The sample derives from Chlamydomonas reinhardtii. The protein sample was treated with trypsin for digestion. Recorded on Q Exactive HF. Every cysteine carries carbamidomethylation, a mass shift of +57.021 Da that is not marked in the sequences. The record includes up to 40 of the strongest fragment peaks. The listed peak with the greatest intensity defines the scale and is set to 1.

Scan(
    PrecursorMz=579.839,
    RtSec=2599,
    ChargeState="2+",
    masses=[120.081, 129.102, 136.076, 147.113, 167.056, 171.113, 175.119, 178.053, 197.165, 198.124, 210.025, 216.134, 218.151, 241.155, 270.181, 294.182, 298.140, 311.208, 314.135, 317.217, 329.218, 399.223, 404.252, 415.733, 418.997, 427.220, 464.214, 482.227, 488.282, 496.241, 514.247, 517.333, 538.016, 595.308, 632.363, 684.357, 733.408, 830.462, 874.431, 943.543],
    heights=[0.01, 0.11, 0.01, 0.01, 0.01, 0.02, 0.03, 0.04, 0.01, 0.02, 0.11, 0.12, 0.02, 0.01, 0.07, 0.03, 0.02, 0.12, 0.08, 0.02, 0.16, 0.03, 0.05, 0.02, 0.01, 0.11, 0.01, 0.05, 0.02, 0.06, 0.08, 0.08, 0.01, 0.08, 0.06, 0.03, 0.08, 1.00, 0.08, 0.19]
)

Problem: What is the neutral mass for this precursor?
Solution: It is 1157.663 Da, since (m/z − 1.00728) × 2 gives that value.

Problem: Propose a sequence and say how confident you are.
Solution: SKLPTDLSVAK [99%]

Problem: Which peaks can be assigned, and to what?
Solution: 830.462 y8; 943.543 y9; 329.218 b3; 216.134 b2; 311.208 b3-H2O; 129.102 y1-H2O; 427.220 int(LPTD); 314.135 int(PTD); 517.333 y5; 733.408 y7; 514.247 int(PTDLS); 632.363 y6; 404.252 y4; 218.151 y2; 171.113 int(VA); 317.217 y3; 198.124 b2-H2O; 415.733 y8^2; 147.113 y1